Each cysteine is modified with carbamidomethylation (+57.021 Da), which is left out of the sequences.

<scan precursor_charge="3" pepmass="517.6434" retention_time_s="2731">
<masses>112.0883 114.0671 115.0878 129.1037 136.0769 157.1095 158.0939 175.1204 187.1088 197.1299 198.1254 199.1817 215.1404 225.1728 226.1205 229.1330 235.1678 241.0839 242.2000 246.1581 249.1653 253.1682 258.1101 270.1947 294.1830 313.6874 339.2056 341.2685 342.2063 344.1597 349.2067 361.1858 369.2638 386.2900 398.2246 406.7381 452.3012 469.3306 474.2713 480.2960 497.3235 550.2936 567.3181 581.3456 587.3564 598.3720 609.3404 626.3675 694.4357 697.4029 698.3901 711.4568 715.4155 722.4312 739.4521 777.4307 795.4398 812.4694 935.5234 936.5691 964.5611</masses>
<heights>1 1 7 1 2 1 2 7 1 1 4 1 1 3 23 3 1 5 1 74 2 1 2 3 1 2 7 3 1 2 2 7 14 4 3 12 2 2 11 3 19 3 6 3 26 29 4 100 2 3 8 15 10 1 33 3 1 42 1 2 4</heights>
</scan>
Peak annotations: y1 at 175.1204 | y2 at 246.1581 | y3 at 361.1858 | y4 at 474.2713 | y5 at 587.3564 | y5++ at 294.1830 | y6 at 715.4155 | y7 at 812.4694 | y7++ at 406.7381 | b2 at 270.1947 | b3 at 369.2638 | b4 at 497.3235 | b4++ at 249.1653 | b5 at 626.3675 | b5++ at 313.6874 | b6 at 739.4521 | b8 at 964.5611 | y1-H2O at 157.1095 | y1-NH3 at 158.0939 | y2-NH3 at 229.1330 | y3-NH3 at 344.1597 | y6-H2O at 697.4029 | y6-NH3 at 698.3901 | y6-H2O++ at 349.2067 | y7-NH3 at 795.4398 | y7-NH3++ at 398.2246 | b2-NH3 at 253.1682 | b4-NH3 at 480.2960 | b5-NH3 at 609.3404 | b6-NH3 at 722.4312 | a2 at 242.2000 | a3 at 341.2685 | a4 at 469.3306 | a5 at 598.3720 | a6 at 711.4568 | a8 at 936.5691 | PQ-CO internal at 198.1254 | PQ internal at 226.1205 | QE internal at 258.1101 | LPQ internal at 339.2056 | LLD internal at 342.2063 | PQLLD internal at 567.3181 | imm. R-NH3 at 112.0883
Call: RIVQELPQLLDAR
Confidence: 0.99
Other possibilities: none
PTMs: none | Chemical formula: C68H119N21O20 | Precursor error: +9.2 ppm | From protein: Neutral cholesterol ester hydrolase 1 (NCEH1, Q6PIU2) | Protein positions: 311-323 | Organism: Homo sapiens | Precursor neutral mass: 1549.908 Da | Order not fixed by the main ion series: R1-I2

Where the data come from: This one is from Homo sapiens. How were the ions fragmented? By HCD.